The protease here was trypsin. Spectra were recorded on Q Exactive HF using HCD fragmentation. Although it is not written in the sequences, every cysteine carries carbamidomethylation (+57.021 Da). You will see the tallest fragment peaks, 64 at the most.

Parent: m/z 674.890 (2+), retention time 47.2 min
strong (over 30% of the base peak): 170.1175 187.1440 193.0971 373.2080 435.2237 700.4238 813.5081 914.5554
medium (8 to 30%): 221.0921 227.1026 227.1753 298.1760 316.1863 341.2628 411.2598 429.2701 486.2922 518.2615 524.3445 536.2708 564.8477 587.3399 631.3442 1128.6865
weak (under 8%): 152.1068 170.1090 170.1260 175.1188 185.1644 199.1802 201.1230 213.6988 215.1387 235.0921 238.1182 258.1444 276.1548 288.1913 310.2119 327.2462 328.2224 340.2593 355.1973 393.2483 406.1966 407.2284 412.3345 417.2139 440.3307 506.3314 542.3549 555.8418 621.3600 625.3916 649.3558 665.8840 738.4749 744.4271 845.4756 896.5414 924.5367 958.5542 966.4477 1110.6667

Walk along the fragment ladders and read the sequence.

The 2+ precursor at m/z 674.890 corresponds to a neutral mass of 1347.765 Da.

y ions in order from the C-terminus, measured from water plus a proton (19.018):
y2 276.1548: +257.1370 = tentatively E + K, or R + T, order unknown
y3 373.2080: +97.0532 = P
y4 486.2922: +113.0842 = L/I
y5 587.3399: +101.0477 = T
y6 700.4238: +113.0839 = L/I
y7 813.5081: +113.0843 = L/I
y8 914.5554: +101.0473 = T
y? 1128.6865: +214.1311 = tentatively L/I + T, order unknown
Remaining mass between the last y ion and MH+: 220.09 = tentatively G + Y, order unknown

b series from the N-terminal end, starting value H+ (1.007):
b2 221.0921: +220.0848 = tentatively G + Y, order unknown
b? 435.2237: +214.1316 = tentatively L/I + T, order unknown
b? 536.2708: +101.0471 = T
b? 649.3558: +113.0850 = L/I

Together the steps give <gap 220.0848><gap 214.1316>TLLTLP<gap 257.1370>, with each open stretch written as its mass. L = Leu or Ile.

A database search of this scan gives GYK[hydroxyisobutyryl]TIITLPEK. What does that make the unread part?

220.0848: GY, 220.085 by calculation
214.1316: K[hydroxyisobutyryl], 214.132 by calculation
257.1370: EK, 257.138 by calculation
Peptide mass: 1347.765 Da (calculated).

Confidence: probable, 90%
Ion assignments: 373.21 -> y3, 914.56 -> y8, 187.14 -> int(TI-CO), 435.22 -> b3, 813.51 -> y7, 193.10 -> a2, 700.42 -> y6, 587.34 -> y5, 1128.69 -> y9, 518.26 -> b4-H2O, 486.29 -> y4, 411.26 -> int(K[hydroxyisobutyryl]TI-H2O), 316.19 -> int(K[hydroxyisobutyryl]T), 536.27 -> b4, 631.34 -> b5-H2O, 227.10 -> int(PE), 564.85 -> y9++, 298.18 -> int(K[hydroxyisobutyryl]T-H2O), 429.27 -> int(K[hydroxyisobutyryl]TI), 227.18 -> int(II), 221.09 -> b2, 555.84 -> y9-H2O++, 417.21 -> b3-H2O, 355.20 -> y3-H2O, 665.88 -> p-H2O++, 542.35 -> int(K[hydroxyisobutyryl]TII), 215.14 -> int(TI), 744.43 -> b6-H2O, 288.19 -> int(K[hydroxyisobutyryl]T-CO), 407.23 -> a3, 1110.67 -> y9-H2O, 896.54 -> y8-H2O, 328.22 -> int(TII), 199.18 -> int(II-CO), 276.15 -> y2, 958.55 -> b8-H2O, 845.48 -> b7-H2O, 310.21 -> int(TII-H2O), 649.36 -> b5, 258.14 -> y2-H2O, 621.36 -> a5